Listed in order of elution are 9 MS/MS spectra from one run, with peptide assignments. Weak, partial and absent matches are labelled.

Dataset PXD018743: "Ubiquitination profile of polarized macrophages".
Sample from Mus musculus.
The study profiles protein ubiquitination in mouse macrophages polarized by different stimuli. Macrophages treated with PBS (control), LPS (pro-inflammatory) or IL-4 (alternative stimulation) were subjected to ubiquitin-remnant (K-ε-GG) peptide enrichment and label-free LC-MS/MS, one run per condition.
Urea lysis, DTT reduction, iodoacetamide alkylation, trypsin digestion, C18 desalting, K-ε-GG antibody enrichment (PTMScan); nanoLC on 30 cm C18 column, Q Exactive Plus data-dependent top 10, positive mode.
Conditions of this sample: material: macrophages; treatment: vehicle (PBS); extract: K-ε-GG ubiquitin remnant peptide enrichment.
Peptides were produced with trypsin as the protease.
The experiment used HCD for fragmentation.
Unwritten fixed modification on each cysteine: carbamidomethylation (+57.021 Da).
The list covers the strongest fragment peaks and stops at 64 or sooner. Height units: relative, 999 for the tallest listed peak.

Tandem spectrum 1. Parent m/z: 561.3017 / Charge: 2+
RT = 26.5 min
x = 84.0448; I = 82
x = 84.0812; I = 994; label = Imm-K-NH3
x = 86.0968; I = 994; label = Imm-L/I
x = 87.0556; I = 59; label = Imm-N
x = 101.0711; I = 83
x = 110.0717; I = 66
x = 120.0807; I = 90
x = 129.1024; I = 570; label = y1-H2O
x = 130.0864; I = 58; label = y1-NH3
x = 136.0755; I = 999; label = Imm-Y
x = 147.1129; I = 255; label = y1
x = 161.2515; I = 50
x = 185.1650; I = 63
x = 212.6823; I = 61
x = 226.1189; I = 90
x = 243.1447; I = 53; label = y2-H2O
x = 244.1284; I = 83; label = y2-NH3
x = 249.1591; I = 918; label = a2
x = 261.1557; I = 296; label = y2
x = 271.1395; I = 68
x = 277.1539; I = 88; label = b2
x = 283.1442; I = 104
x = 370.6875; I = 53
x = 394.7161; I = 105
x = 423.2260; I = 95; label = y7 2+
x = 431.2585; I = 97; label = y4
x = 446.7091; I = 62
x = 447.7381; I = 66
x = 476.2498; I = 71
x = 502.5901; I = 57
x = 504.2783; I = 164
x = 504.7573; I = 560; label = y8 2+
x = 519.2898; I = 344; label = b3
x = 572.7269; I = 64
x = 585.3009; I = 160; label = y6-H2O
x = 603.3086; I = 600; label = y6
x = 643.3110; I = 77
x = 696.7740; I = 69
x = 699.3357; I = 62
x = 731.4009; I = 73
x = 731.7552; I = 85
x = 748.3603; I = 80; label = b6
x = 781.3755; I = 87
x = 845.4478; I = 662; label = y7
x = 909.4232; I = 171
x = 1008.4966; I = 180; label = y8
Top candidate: LYK(gg)GDGLNK
Assignment confidence: 99%

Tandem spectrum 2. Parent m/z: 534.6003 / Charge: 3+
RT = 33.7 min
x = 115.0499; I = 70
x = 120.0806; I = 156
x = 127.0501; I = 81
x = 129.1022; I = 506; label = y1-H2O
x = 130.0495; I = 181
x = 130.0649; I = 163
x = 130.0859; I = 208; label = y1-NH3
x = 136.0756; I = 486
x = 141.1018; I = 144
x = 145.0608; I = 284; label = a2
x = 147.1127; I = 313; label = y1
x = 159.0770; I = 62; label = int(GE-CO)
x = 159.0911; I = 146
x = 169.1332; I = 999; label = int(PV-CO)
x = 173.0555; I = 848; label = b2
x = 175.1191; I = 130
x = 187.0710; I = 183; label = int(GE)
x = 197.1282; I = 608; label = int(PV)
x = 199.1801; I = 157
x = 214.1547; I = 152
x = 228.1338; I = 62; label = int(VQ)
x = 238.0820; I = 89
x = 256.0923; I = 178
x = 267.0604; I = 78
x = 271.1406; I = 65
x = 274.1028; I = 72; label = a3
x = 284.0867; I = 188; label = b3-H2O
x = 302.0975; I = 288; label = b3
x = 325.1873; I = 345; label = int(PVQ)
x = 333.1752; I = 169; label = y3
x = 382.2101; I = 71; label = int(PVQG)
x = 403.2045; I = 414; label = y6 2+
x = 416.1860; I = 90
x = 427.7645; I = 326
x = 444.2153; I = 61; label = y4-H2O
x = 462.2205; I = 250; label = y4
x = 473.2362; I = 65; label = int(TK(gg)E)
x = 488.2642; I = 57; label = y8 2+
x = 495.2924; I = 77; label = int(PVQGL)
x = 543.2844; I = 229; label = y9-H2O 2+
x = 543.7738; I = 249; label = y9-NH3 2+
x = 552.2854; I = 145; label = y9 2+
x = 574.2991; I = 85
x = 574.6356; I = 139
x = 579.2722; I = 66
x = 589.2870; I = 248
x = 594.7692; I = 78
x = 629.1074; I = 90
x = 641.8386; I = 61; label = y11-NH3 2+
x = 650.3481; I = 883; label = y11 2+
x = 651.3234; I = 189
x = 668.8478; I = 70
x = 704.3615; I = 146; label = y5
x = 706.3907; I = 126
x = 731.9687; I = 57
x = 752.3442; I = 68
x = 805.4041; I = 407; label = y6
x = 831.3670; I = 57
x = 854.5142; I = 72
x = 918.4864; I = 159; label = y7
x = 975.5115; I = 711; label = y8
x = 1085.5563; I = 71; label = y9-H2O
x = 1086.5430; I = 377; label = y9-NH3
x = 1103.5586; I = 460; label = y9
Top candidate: DGEPVQGLTK(gg)EGEK via the M+1 peak
Assignment confidence: 99%

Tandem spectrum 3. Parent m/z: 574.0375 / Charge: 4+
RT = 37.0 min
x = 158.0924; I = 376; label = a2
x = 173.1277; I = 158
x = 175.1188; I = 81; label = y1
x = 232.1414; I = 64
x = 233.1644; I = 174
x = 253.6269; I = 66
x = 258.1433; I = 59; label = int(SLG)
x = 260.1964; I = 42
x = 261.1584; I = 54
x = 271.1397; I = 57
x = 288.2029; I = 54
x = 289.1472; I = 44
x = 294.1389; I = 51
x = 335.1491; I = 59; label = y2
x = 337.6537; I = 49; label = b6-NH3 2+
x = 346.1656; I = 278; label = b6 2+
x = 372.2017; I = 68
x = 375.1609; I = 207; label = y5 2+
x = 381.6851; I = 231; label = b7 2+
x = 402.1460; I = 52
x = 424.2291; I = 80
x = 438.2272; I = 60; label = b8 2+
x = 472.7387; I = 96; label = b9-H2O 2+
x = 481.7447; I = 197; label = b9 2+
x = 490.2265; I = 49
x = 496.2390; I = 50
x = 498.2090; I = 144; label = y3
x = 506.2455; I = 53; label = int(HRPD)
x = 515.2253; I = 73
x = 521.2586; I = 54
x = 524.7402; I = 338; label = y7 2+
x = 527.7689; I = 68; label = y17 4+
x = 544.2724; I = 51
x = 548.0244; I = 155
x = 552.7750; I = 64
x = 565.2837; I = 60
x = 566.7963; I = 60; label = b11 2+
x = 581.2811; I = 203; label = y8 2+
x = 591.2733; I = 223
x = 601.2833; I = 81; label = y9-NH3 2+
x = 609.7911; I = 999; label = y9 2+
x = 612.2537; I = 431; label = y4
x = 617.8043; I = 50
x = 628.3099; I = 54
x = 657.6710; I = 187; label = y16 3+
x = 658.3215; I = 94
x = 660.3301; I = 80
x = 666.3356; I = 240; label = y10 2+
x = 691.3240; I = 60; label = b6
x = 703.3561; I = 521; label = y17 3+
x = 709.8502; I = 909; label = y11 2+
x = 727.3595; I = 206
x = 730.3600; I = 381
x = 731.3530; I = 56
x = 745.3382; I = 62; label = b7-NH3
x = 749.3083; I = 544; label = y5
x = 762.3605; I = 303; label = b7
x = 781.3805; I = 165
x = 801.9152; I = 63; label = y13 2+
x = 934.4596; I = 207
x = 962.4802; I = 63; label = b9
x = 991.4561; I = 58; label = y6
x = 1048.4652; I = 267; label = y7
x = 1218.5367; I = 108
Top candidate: NAHRPDAISLGLGK(gg)HNYCR
Assignment confidence: 99%

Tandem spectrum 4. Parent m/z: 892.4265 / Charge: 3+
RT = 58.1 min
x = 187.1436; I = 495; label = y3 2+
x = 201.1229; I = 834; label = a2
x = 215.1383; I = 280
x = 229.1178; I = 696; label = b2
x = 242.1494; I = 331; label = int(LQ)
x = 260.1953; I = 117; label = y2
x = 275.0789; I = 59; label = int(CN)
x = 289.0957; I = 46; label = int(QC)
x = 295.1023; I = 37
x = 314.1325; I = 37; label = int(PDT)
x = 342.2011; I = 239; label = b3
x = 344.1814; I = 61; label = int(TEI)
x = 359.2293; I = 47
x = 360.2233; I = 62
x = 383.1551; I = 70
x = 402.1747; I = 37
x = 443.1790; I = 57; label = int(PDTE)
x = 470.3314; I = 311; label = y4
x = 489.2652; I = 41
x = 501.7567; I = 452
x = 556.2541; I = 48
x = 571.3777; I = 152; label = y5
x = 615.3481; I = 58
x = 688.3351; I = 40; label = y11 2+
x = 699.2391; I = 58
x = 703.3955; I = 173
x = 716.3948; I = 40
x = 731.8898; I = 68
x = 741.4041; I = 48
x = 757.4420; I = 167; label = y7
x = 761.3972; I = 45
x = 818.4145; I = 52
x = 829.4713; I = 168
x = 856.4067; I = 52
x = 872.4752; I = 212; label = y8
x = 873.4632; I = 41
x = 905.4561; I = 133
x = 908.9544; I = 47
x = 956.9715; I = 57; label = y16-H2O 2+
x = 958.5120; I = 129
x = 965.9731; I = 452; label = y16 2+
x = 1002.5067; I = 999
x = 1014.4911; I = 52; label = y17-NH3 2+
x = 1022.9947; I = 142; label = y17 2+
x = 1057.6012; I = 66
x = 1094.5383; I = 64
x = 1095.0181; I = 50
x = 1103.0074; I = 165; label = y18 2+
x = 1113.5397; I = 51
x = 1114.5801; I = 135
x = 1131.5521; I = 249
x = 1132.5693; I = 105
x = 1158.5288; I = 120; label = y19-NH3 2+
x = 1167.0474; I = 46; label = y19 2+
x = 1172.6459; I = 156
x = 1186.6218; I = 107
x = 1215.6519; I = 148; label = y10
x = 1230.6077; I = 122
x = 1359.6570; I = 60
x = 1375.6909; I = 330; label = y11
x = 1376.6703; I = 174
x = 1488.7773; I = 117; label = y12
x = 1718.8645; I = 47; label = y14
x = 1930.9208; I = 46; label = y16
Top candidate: DILQCNPDTEICTK(gg)DGETPLIK via the M+1 peak
Assignment confidence: 98%

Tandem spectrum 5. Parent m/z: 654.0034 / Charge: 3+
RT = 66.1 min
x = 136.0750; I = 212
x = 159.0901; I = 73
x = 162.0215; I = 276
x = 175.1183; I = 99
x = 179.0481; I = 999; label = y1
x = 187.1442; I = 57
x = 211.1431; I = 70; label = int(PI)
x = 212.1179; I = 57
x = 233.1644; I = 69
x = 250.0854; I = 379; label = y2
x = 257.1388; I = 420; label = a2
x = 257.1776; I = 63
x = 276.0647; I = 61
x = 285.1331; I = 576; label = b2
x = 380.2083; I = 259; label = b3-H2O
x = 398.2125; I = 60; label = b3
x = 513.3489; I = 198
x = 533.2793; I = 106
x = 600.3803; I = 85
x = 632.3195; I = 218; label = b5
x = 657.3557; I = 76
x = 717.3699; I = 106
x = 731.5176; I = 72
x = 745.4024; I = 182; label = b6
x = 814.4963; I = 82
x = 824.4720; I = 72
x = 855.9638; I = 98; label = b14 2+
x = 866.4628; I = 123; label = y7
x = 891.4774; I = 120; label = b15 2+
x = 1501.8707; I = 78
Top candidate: HFLSFLTTM(ox)HRPILAC
Assignment confidence: 90%

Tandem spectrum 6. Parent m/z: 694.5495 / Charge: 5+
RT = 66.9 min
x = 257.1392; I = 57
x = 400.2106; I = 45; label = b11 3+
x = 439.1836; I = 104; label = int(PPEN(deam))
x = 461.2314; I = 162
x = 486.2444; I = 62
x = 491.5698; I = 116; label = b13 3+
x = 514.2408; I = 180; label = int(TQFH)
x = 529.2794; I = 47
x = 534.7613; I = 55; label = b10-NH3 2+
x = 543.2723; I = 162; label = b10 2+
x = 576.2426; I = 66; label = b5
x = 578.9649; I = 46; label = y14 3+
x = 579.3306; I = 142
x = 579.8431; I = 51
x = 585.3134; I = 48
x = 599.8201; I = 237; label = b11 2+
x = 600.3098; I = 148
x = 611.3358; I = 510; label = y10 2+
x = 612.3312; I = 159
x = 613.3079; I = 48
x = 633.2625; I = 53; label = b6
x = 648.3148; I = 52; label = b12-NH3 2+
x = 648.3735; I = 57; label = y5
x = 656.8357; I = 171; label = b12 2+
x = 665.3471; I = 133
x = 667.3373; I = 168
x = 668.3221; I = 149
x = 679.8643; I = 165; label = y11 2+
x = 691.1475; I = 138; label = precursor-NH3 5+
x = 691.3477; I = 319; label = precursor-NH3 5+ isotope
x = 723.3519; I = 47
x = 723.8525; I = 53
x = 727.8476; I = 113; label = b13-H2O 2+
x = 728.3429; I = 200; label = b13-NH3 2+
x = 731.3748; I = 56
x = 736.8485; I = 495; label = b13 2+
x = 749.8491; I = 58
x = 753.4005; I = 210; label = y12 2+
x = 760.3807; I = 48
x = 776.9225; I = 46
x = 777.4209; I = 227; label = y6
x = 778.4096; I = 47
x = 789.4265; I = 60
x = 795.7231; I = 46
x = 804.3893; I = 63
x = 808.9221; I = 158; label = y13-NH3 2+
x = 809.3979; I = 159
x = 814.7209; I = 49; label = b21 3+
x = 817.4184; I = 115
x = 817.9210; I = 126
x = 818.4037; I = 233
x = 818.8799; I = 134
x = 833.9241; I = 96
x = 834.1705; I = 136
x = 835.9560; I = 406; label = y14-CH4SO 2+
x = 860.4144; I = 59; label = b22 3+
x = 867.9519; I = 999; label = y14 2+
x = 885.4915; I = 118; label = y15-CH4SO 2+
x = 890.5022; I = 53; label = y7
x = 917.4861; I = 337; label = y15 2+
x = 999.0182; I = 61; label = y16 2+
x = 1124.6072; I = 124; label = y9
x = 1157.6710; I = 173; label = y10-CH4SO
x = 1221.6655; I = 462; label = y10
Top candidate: HPPEN(deam)GKPNILNCYVTQFHPPHIEIQM(ox)LK
Assignment confidence: 90%

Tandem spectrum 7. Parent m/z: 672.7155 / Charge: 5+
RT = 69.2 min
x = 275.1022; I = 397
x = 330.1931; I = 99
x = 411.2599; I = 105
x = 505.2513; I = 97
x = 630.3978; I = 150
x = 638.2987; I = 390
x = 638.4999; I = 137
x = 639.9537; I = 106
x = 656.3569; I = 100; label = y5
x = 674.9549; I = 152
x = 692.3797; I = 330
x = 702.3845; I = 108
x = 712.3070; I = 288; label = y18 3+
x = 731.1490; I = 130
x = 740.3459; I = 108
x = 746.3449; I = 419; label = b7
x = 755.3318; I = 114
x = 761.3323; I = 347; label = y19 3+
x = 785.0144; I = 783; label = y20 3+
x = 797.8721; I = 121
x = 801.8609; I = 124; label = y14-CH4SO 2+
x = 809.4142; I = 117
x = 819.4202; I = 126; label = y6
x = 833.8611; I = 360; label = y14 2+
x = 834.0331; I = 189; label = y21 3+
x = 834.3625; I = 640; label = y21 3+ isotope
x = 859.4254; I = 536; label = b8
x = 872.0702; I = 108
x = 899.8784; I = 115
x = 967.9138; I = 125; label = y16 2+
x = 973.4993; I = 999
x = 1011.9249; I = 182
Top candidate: DGPGKYQLFAFISHMGTSTM(ox)CGHYVCHIK via the M+1 peak
Assignment confidence: 80%
Next best: DGPGKYQLFAFISHM(ox)GTSTMCGHYVCHIK via the M+1 peak, 5%
Positional isomers that this scan does not fully resolve.

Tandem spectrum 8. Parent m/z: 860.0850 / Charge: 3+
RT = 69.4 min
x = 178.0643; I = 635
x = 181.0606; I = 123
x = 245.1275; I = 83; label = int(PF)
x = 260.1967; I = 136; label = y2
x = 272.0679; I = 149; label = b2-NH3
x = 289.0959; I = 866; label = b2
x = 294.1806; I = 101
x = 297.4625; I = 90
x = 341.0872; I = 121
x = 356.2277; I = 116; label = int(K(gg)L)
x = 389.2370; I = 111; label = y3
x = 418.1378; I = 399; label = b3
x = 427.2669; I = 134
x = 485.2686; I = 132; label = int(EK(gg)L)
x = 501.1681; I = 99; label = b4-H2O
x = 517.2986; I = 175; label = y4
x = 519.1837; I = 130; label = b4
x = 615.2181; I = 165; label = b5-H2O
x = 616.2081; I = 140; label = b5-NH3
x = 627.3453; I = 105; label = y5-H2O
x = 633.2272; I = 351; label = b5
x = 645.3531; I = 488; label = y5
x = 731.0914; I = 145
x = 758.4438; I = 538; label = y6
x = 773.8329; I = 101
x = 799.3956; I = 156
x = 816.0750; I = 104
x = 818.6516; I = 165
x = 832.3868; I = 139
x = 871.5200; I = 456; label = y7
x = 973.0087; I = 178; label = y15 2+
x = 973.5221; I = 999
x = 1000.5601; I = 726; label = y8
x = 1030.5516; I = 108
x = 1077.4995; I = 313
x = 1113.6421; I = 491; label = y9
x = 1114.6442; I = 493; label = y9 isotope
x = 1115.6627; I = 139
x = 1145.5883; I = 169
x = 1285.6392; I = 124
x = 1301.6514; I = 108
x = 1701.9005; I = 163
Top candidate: CQETNPFSEEK(gg)LELLQQEIK via the M+1 peak
Assignment confidence: 99%

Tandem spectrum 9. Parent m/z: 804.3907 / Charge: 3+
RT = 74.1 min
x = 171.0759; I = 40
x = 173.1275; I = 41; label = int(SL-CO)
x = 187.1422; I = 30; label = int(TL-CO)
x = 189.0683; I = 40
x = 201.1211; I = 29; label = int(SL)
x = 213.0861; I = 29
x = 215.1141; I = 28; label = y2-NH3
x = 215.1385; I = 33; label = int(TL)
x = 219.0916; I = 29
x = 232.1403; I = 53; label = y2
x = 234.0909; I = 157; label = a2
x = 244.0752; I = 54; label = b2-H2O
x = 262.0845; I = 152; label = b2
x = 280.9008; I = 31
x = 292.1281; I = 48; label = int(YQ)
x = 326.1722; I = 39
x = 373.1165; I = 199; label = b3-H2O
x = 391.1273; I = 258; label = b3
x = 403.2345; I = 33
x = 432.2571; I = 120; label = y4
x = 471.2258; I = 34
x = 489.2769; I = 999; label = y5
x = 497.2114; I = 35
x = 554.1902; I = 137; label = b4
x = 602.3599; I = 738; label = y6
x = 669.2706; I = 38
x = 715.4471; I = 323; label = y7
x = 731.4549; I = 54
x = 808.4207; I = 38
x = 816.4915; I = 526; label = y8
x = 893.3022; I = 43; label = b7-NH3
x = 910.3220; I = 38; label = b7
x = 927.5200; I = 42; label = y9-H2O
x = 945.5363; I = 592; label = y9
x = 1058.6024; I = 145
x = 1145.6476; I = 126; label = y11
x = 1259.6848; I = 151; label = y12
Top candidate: CTEYQNNK(gg)NSLETLLGSIGR
Assignment confidence: 99%